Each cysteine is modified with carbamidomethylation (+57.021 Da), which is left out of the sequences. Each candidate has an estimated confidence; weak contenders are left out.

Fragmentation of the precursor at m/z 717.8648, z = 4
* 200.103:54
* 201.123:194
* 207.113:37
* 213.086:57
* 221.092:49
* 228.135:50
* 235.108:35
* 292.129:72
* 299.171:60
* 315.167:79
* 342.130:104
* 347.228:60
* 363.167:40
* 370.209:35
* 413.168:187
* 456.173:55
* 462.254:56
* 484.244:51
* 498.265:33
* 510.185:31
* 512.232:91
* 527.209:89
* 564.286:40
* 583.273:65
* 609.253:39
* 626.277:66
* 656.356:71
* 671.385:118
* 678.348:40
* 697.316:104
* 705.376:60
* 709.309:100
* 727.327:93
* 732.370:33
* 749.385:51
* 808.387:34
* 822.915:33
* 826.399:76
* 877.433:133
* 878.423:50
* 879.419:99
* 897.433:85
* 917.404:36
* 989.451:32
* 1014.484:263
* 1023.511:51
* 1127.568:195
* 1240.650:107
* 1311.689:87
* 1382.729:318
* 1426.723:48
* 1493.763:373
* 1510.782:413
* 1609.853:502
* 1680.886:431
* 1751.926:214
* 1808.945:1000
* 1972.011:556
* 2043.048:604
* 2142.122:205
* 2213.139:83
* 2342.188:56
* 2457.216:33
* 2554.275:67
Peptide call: SINPDEAVAYGAAVQAAILHGDKDDTVK 99%
Chemical formula: C124H198N34O44 | Cleavages seen: 22 of 27 | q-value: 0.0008 | Protein match: Uncharacterized protein (NEMVEDRAFT_v1g189485, A7SG65) | Residues: 364-391 | Protein's organism: Nematostella vectensis | Precursor neutral mass: 2867.430 Da | Stretches of unproven order: S1-I2, G21-D22, K23-D24, T26-K28
Ion assignments: int QA (200.103); b2 (201.123); int AY-CO (207.113); int PD (213.086); int YG (221.092); int IN (228.135); int AY (235.108); int AYG (292.129); int AVQ (299.171); b3 (315.167); int PDE (342.130); y3 (347.228); int AYGA (363.167); int AAVQ (370.209); int PDEA (413.168); int NPDE (456.173); y4 (462.254); int PDEAV (512.232); y10 2+ (564.286); int PDEAVA (583.273); y12 2+ (656.356); y6 (705.376); b7-H2O (709.309); b7 (727.327); b8-H2O (808.387); b8 (826.399); y8 (877.433); b9-H2O (879.419); b9 (897.433); y9 (1014.484); y10 (1127.568); y11 (1240.650); y12 (1311.689); y13 (1382.729); y14-NH3 (1493.763); y14 (1510.782); y15 (1609.853); y16 (1680.886); y17 (1751.926); y18 (1808.945); y19 (1972.011); y20 (2043.048); y21 (2142.122); y22 (2213.139); y23 (2342.188); y24 (2457.216); y25 (2554.275)

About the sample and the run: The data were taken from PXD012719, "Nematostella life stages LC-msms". Origin (species): Nematostella vectensis. The proteins had been digested by trypsin. Data were collected on Q Exactive. The peak lists were processed by MaxQuant, which moves fragments of known charge to their 1+ m/z.